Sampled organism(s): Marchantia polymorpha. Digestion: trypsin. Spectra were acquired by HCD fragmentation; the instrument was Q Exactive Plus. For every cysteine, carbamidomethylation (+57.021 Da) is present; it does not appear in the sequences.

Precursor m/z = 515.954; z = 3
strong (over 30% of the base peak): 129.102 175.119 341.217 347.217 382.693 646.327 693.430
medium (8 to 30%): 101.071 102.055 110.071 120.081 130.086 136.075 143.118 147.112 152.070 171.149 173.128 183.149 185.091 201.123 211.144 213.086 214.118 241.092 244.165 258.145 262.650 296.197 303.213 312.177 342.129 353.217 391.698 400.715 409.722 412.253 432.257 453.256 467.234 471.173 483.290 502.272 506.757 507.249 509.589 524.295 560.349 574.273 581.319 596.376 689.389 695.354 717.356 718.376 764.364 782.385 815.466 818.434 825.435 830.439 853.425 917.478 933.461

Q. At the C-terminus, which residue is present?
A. The residue is lysine (K).

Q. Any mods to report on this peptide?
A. No, none.

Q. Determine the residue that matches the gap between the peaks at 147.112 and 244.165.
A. The gap equals 97.053 and corresponds to proline (P), which has a residue mass of 97.053.

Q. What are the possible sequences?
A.
#1 RGPAAAGNSAPIAAPPK | very high, 99%

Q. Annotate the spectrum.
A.
341.217 y3
129.102 y1-H2O
693.430 y7
382.693 b9-H2O++
347.217 y7++
453.256 b5
147.112 y1
467.234 b11-NH3++
581.319 b7
933.461 b11-NH3
391.698 b9++
524.295 b6
483.290 y5
244.165 y2
825.435 a10
853.425 b10
183.149 internal PI-CO
130.086 y1-NH3
782.385 b9
695.354 b8
353.217 internal APIA
211.144 internal PI
214.118 internal AAA
412.253 y4
596.376 y6
262.650 b6++

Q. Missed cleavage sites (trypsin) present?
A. The number of missed sites is 1: after R1.